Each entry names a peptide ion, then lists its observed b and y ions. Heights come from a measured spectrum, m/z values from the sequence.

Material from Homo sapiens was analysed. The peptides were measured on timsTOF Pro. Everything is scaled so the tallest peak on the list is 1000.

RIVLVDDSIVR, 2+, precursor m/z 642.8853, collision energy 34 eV
369.261	577 [b3]
474.303	577 [y4]
482.345	559 [b4]
581.413	595 [b5]
589.330	469 [y5]
696.440	1000 [b6]
704.357	414 [y6]
803.426	261 [y7]
811.467	189 [b7]
898.499	360 [b8]
1011.583	225 [b9]
1015.578	631 [y9]
1110.652	622 [b10]
1128.662	423 [y10]

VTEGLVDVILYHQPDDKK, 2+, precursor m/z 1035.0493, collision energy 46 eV
275.208	413 [y2]
387.187	551 [b4]
390.235	641 [y3]
500.271	922 [b5]
505.262	473 [y4]
599.340	305 [b6]
602.314	1000 [y5]
714.367	263 [b7]
730.373	527 [y6]
813.435	353 [b8]
867.432	401 [y7]
926.519	425 [b9]
1030.495	132 [y8]
1143.579	198 [y9]
1202.667	311 [b11]
1256.663	311 [y10]
1355.732	150 [y11]
1470.759	66 [y12]

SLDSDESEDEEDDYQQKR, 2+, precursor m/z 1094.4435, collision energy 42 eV
303.214	372 [y2]
431.272	395 [y3]
559.331	698 [y4]
647.252	465 [b6]
722.394	1000 [y5]
837.421	442 [y6]
863.326	512 [b8]
952.448	291 [y7]
1107.396	302 [b10]
1466.493	267 [b13]
1541.635	116 [y12]
1670.678	163 [y13]

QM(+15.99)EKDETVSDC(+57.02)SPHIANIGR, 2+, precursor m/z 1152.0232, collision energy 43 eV
877.500	581 [y8]
878.356	446 [b7]
977.424	1000 [b8]
1124.563	567 [y10]
1179.483	622 [b10]

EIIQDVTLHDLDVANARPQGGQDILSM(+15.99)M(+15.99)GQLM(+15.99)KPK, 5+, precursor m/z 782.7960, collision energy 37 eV
243.134	276 [b2]
244.166	414 [y2]
356.218	526 [b3]
372.261	181 [y3]
482.751	871 [y8^2]
519.296	267 [y4]
556.269	371 [y9^2]
599.785	569 [y10^2]
632.380	103 [y5]
656.327	1000 [y11^2]
696.854	362 [b12^2]
712.869	371 [y12^2]
760.439	396 [y6]
781.907	491 [b14^2]
799.420	103 [b7]
817.460	629 [y7]
874.447	207 [b16^2]
891.433	198 [y16^2]
912.504	379 [b8]
952.497	646 [b17^2]
964.495	698 [y8]
1001.024	483 [b18^2]
1065.053	879 [b19^2]
1111.531	448 [y9]
1164.589	362 [b10]
1174.580	371 [y21^2]
1198.563	216 [y10]
1210.098	431 [y22^2]
1311.647	276 [y11]
1392.701	103 [b12]
1556.273	86 [y28^2]

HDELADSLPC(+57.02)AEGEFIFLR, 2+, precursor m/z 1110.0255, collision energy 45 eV
253.093	848 [b2]
382.136	518 [b3]
435.271	634 [y3]
495.220	768 [b4]
548.355	714 [y4]
566.257	554 [b5]
681.284	464 [b6]
695.424	455 [y5]
768.316	420 [b7]
881.400	1000 [b8]
881.488	428 [y7]
1010.531	339 [y8]
1081.568	571 [y9]
1338.563	455 [b12]
1338.651	98 [y11]
1451.735	527 [y12]
1538.767	491 [y13]

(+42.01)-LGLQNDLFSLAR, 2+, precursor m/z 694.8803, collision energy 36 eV
359.240	744 [y3]
446.272	1000 [y4]
568.309	477 [b5]
593.341	686 [y5]
706.425	593 [y6]
821.452	512 [y7]
935.495	267 [y8]
1063.553	128 [y9]